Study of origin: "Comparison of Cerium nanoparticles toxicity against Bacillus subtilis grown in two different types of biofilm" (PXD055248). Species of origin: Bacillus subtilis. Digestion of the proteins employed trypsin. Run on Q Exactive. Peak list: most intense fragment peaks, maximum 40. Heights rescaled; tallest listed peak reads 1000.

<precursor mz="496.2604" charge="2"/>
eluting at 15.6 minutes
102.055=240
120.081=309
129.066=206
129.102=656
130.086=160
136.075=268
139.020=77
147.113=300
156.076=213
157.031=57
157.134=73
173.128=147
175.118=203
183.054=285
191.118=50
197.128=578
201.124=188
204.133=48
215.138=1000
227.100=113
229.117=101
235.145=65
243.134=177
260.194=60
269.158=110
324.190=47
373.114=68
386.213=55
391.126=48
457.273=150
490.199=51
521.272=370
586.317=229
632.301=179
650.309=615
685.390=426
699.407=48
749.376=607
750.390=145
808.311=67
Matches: {"EIVENM[+15.9949]IK": 0.99}
Mass error: +0.7 ppm | Share of listed intensity explained: 59% | Bond coverage: 5 of 7 | Source protein: Protein translocase subunit SecA (secA, P28366) | Species: Bacillus subtilis | Precursor neutral mass: 990.506 Da | Order taken from the database: E1-I2, N5-M6
Annotated peaks: a2 (215.14), y1-H2O (129.10), y5 (650.31), y6 (749.38), y4 (521.27), y1 (147.11), a1 (102.06), y5-CH4SO (586.32), internal-VE-CO (201.12), y5-H2O (632.30), b2 (243.13), y1-NH3 (130.09), y4-CH4SO (457.27), internal-VE (229.12), internal-ENM[+15.9949]-H2O (373.11), y2 (260.19), internal-ENM[+15.9949] (391.13), b3-H2O (324.19)